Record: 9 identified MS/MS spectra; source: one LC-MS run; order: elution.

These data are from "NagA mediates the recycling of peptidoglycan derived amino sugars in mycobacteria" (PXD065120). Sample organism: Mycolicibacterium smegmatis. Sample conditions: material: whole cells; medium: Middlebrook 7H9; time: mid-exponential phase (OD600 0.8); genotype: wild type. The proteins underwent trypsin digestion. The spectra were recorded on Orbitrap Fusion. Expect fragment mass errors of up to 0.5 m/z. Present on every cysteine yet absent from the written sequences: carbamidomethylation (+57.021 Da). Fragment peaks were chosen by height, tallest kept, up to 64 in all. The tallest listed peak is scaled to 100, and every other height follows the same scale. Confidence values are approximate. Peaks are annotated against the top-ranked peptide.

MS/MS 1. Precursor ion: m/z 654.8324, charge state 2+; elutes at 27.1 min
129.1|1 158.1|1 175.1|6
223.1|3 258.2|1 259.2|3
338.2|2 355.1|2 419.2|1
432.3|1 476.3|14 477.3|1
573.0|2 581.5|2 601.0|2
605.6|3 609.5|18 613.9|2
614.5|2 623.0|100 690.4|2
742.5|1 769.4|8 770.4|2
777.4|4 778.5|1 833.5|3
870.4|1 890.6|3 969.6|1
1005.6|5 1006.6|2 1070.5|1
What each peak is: {"y1+": 175.1, "y2-NH3+": 259.2, "b3+": 419.2, "y4+": 476.3, "y4+ 13C": 477.3, "y7+": 777.4, "y7+ 13C": 778.5, "b7+": 833.5, "y8+": 890.6}
Top hit: M[Oxidation]RDISVDTVTR
Conf.: confident
Monoisotopic mass: 1307.6503 Da
Precursor error: -0.1 ppm
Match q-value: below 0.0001
Protein's organism: Mycolicibacterium smegmatis

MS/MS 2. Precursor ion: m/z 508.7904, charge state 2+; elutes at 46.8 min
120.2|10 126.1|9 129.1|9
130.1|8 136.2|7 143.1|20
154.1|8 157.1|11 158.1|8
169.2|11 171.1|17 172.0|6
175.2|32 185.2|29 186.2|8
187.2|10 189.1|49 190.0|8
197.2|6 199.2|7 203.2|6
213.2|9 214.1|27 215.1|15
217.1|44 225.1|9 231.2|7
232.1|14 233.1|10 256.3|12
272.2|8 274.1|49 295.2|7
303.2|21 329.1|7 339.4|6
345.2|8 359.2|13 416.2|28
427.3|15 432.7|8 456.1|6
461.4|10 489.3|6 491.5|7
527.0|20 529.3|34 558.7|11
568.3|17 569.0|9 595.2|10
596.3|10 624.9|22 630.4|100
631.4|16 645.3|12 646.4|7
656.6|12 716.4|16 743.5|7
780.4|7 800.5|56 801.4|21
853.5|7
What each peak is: {"y1-H2O+": 157.1, "y1+": 175.2, "a2+": 189.1, "b2-H2O+": 199.2, "b2+": 217.1, "y2+": 232.1, "b3+": 274.1, "y3+": 303.2, "a4+": 359.2, "y4+": 416.2, "y5+": 529.3, "y6+": 630.4, "y6+ 13C": 631.4, "y7+": 743.5, "y8+": 800.5, "y8+ 13C": 801.4}
Top hit: SEGITLIAGR
Conf.: confident
Monoisotopic mass: 1015.5662 Da
Precursor error: +0.0 ppm
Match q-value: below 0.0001
Protein's organism: Mycolicibacterium smegmatis

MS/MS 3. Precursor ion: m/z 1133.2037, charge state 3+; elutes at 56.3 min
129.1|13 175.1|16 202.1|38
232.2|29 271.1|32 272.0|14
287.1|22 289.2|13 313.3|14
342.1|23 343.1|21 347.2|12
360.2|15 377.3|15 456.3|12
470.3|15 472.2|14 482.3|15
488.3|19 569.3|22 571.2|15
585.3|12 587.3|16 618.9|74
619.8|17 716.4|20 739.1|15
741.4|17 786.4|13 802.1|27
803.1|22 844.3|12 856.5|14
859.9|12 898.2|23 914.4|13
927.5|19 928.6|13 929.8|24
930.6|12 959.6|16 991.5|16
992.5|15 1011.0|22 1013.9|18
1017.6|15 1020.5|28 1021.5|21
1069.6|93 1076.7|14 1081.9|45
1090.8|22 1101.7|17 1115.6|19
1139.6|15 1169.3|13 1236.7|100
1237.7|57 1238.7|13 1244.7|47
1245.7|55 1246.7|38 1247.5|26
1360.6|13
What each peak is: {"y1-H2O+": 129.1, "b2+": 202.1, "b3-H2O+": 271.1, "b3+": 289.2, "b4-H2O+": 342.1, "b4+": 360.2, "y4+": 472.2, "b5+": 488.3, "b6-H2O+": 569.3, "y5+": 585.3, "b6+": 587.3, "y11++": 618.9, "y6+": 741.4, "b8-NH3+ or b21+++": 786.4, "y7+": 856.5, "y8+": 927.5, "y8+ 13C": 928.6, "b19++": 1081.9, "y10+": 1139.6, "y11+": 1236.7, "y11+ 13C": 1237.7}
Top hit: SNSAQVTDIEQNKTDFMHDPPDADRLPEVK
Conf.: probable
Monoisotopic mass: 3396.5892 Da
Precursor error: +0.0 ppm
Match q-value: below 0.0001
Protein's organism: Mycolicibacterium smegmatis

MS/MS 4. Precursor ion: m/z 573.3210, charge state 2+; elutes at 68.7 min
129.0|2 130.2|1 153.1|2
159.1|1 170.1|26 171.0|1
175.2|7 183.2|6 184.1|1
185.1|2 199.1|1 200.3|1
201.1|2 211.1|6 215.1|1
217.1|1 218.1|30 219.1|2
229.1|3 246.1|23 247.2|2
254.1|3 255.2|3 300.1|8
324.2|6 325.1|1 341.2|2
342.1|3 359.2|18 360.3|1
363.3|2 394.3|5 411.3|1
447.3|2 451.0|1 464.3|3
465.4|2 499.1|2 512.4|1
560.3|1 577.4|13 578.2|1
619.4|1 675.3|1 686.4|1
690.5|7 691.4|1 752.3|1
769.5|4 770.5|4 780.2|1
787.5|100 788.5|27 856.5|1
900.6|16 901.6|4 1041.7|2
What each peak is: {"y1+": 175.2, "a2+": 218.1, "b2-NH3+": 229.1, "b2+": 246.1, "b3-NH3+": 342.1, "b3+": 359.2, "b3+ 13C": 360.3, "y3+": 363.3, "y7++": 394.3, "y4+": 464.3, "y5+": 577.4, "y5+ 13C": 578.2, "y6+": 690.5, "y6+ 13C": 691.4, "y7-H2O+": 769.5, "y7-NH3+": 770.5, "y7+": 787.5, "y7+ 13C": 788.5, "y8+": 900.6, "y8+ 13C": 901.6}
Top hit: NMLPLLTSTR
Conf.: confident
Monoisotopic mass: 1144.6274 Da
Precursor error: +0.0 ppm
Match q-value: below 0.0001
Protein's organism: Mycolicibacterium smegmatis

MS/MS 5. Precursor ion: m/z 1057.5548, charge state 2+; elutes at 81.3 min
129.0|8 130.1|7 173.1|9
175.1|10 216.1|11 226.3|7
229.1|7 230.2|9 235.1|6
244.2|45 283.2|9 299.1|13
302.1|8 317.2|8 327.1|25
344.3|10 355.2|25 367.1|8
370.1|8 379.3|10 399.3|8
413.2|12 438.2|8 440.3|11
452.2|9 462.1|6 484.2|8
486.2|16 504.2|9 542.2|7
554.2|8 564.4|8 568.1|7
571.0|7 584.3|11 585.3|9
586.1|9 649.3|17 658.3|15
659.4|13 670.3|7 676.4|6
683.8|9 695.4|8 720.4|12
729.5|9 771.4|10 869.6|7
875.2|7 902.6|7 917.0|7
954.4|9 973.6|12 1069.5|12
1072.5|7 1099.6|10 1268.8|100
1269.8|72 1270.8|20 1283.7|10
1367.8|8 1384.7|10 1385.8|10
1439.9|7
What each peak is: {"y1+": 175.1, "y2-NH3+": 229.1, "b4-H2O+": 370.1, "b5-H2O+": 484.2, "y6-NH3+": 584.3, "y7+": 658.3, "b7+": 676.4, "y15++": 720.4, "y8+": 771.4, "y9+": 902.6, "y10+": 973.6, "y11+": 1072.5, "y13+": 1268.8, "y13+ 13C": 1269.8, "y14+": 1367.8, "b15-NH3+": 1439.9}
Top hit: ASQTNSSAVPVVAMIGGGQLAR
Conf.: probable
Monoisotopic mass: 2113.0950 Da
Precursor error: +0.0 ppm
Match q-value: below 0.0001
Protein's organism: Mycolicibacterium smegmatis

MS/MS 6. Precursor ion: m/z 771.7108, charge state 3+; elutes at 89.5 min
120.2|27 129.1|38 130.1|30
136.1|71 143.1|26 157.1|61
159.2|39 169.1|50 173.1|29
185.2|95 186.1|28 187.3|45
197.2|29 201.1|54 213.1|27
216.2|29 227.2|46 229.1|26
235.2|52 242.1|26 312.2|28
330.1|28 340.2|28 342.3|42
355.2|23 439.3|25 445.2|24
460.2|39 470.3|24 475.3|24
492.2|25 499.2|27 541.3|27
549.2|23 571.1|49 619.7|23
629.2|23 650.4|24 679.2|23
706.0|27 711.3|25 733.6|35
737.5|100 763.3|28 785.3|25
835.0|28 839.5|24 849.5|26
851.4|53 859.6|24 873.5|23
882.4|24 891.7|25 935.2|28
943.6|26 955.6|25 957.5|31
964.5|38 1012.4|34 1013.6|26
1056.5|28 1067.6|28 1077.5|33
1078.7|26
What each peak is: {"imm(F)": 120.2, "a2+ or y1-H2O+": 157.1, "b2+": 185.2, "y2+": 312.2, "y4+": 470.3, "y5+": 541.3, "y7+": 737.5, "y8+": 851.4, "y9+": 964.5}
Top hit: ALAEEFDVDEVMINPVASAHR
Conf.: probable
Monoisotopic mass: 2312.1107 Da
Precursor error: -0.1 ppm
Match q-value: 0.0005
Protein's organism: Mycolicibacterium smegmatis

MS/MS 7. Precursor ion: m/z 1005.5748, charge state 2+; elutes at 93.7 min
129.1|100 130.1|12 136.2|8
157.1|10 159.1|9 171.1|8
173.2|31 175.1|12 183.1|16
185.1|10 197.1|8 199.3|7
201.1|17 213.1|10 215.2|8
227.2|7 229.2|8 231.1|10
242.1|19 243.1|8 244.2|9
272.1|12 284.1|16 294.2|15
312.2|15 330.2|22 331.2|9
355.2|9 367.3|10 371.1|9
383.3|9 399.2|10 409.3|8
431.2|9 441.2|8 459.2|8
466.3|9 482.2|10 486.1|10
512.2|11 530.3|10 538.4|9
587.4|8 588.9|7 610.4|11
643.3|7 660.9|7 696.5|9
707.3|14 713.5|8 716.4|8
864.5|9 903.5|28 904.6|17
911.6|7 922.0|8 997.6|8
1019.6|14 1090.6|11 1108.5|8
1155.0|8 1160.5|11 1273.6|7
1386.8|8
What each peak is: {"y1-H2O+": 129.1, "imm(W)": 159.1, "b2+": 171.1, "b3+": 284.1, "y2+": 294.2, "y3+": 409.3, "y4+": 466.3, "b6+": 610.4, "y7+ or b7+": 707.3, "y16++": 864.5, "y9+ or b9-H2O+": 903.5, "y17-H2O++": 911.6, "b10-NH3+": 1090.6}
Top hit: IGLKPTPLTWPVGIAGDFK
Conf.: confident
Monoisotopic mass: 2009.1350 Da
Precursor error: +0.0 ppm
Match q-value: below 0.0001
Protein's organism: Mycolicibacterium smegmatis

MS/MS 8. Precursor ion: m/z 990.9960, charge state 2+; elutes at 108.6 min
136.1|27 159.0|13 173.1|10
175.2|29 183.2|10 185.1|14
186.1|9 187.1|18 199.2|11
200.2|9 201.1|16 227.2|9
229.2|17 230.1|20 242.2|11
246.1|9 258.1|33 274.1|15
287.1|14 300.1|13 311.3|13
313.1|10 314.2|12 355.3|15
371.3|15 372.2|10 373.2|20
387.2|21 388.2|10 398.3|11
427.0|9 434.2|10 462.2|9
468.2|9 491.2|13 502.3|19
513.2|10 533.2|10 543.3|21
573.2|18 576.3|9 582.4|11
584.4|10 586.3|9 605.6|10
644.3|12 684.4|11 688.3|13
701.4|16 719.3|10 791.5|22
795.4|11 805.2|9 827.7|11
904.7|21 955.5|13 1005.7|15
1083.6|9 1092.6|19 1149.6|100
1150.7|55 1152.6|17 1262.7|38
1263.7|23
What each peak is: {"imm(W)": 159.0, "y1+": 175.2, "a2+": 201.1, "b2+": 229.2, "a3+": 258.1, "y2+": 274.1, "b4-H2O+": 355.3, "b4+": 373.2, "y3+": 387.2, "y4+": 502.3, "b5+": 533.2, "y6+": 644.3, "b6-H2O+": 701.4, "b6+": 719.3, "y7+": 791.5, "y8+": 904.7, "y9+": 1005.7, "y10+": 1092.6, "y11+": 1149.6, "y11+ 13C": 1150.7, "y12+": 1262.7, "y12+ 13C": 1263.7}
Top hit: DIGSCWIGSTIFAADLVR
Conf.: confident
Monoisotopic mass: 1979.9775 Da
Precursor error: -0.0 ppm
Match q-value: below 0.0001
Protein's organism: Mycolicibacterium smegmatis

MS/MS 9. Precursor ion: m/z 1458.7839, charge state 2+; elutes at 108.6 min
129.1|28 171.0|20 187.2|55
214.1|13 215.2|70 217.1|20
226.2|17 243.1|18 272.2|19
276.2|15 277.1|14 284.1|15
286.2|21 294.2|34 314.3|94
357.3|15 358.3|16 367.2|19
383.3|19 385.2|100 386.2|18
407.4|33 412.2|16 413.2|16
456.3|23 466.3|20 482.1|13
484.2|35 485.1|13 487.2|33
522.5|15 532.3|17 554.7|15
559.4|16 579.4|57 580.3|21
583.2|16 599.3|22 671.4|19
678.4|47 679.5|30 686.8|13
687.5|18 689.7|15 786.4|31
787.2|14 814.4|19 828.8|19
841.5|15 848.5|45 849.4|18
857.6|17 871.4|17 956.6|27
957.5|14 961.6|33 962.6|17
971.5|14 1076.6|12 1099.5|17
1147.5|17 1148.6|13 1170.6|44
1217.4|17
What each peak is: {"y1-H2O+": 129.1, "a2+": 187.2, "b2+": 215.2, "y2-H2O+": 276.2, "a3+": 286.2, "y2+": 294.2, "b3+": 314.3, "a4+": 357.3, "b4-H2O+": 367.2, "b4+": 385.2, "b4+ 13C": 386.2, "y3+": 407.4, "b5-H2O+": 466.3, "b5+": 484.2, "b5+ 13C": 485.1, "y4+": 522.5, "y5+": 579.4, "y5+ 13C": 580.3, "y6+": 678.4, "b8+": 841.5, "y8+": 848.5, "y8+ 13C": 849.4, "y9+": 961.6, "y9+ 13C": 962.6, "y10+": 1076.6, "b10+": 1099.5, "b11+": 1170.6, "y22++": 1217.4}
Top hit: TIVAVNKDEEAPIFEIADLGIVGDLFK
Conf.: confident
Monoisotopic mass: 2915.5532 Da
Precursor error: +0.0 ppm
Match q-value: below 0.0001
Protein's organism: Mycolicibacterium smegmatis